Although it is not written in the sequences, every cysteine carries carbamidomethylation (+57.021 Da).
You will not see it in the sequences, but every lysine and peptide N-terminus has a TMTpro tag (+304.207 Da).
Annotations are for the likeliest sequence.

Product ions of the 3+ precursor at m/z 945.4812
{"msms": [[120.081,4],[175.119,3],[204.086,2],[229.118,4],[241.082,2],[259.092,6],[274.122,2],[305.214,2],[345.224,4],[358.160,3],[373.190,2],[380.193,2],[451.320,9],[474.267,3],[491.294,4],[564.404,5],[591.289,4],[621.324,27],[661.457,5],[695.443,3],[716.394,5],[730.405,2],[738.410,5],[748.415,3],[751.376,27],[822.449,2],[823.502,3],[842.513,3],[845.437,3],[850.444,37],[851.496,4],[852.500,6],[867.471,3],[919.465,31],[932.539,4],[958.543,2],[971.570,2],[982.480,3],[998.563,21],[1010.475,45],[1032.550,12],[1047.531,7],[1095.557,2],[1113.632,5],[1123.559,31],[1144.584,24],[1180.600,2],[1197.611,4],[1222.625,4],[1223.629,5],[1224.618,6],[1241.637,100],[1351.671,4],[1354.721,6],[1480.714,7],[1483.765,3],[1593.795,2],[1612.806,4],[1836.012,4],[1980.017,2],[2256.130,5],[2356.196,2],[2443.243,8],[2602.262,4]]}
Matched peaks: 175.119 = y1, 345.224 = y3, 474.267 = y4, 716.394 = y6, 845.437 = y7, 1047.531 = y9, 1144.584 = y10, 1241.637 = y11, 621.324 = y11^2+, 1354.721 = y12, 1483.765 = y13, 1612.806 = y14, 491.294 = b1, 751.376 = b3, 850.444 = b4, 1010.475 = b5, 1123.559 = b6, 1222.625 = b7, 1351.671 = b8, 1480.714 = b9, 1593.795 = b10, 1223.629 = y11-H2O, 1224.618 = y11-NH3, 822.449 = a4, 982.480 = a5, 1095.557 = a6, 229.118 = int(EV), 241.082 = int(EE-H2O), 259.092 = int(EE), 274.122 = int(CL), 358.160 = int(VEE), 373.190 = int(VCL), 305.214 = intact tag
Peptide: WMEVCLVEELPPTTELEEGLR - 0.99
Mods: only the fixed ones
Formula: C119[13C]7H201N27[15N]2O40S2
Precursor error: +0.5 ppm
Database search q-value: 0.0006
Source protein: IQ motif containing GTPase activating protein 2 (Iqgap2, A0A8I6AM38)
Location: 50-70
Protein's organism: Rattus norvegicus
Observed mass: 2833.422 Da
Stretches of unproven order: M2-E3, L16-E17, G19-L20
Likely interfering peptide: FTQGLFPPGQGATIGVDFMIK (3+), giving 451.320 = y1, 564.404 = y2, 695.443 = y3, 738.410 = b4, 842.513 = y4, 851.496 = b5, 998.563 = b6, 1113.632 = y7

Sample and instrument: The material is from Rattus norvegicus. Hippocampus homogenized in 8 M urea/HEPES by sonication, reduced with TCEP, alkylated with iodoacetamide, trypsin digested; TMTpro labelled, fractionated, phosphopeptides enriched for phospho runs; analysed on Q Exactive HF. Sample details: material: hippocampus; time: aged (70 weeks old at start); tmt mix: ethanol gavage and water gavage rats; fraction: 19. Protein cleavage by trypsin. Instrument of acquisition: Q Exactive HF.